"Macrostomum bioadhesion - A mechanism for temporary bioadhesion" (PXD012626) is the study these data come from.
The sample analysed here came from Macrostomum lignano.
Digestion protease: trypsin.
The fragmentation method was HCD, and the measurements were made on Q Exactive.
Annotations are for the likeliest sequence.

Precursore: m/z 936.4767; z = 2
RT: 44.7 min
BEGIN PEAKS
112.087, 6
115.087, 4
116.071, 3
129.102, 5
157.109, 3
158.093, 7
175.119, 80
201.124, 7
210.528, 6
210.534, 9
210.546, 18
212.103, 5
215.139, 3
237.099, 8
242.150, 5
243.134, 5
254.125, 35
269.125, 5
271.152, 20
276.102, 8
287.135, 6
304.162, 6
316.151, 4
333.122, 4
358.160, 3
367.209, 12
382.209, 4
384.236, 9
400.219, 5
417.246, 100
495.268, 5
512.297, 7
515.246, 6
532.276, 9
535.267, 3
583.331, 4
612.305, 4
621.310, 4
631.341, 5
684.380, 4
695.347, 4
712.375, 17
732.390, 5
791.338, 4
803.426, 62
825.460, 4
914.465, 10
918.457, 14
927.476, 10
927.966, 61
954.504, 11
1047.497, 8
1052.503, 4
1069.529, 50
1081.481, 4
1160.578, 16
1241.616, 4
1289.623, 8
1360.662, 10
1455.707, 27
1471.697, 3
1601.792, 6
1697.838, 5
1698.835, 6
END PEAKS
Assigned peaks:
175.119 → y1
304.162 → y2
417.246 → y3
532.276 → y4
631.341 → y5
732.390 → y6
803.426 → y7
918.457 → y8
1047.497 → y9
1160.578 → y10
1289.623 → y11
1360.662 → y12
1601.792 → y14
271.152 → b2
384.236 → b3
512.297 → b4
583.331 → b5
712.375 → b6
825.460 → b7
954.504 → b8
1069.529 → b9
535.267 → b9++
1241.616 → b11
621.310 → b11++
1455.707 → b13
1697.838 → b15
157.109 → y1-H2O
158.093 → y1-NH3
287.135 → y2-NH3
400.219 → y3-NH3
515.246 → y4-NH3
1471.697 → y13-NH3
254.125 → b2-NH3
367.209 → b3-NH3
495.268 → b4-NH3
695.347 → b6-NH3
1052.503 → b9-NH3
612.305 → b11-H2O++
684.380 → a6
927.476 → parent-H2O++
927.966 → parent-NH3++
201.124 → int(TV)
215.139 → int(EL-CO)
242.150 → int(LQ)
243.134 → int(EL)
316.151 → int(TVD)
358.160 → int(LED)
112.087 → R-NH3 immonium
1698.835 → b15 iso1
Hits:
- NRLQAELEDATVDLER: near certain, 99%
PTMs: none
Theoretical neutral mass: 1870.9385 Da
Observed mass: 1870.939 Da
Residues whose order the peaks leave open: N1-R2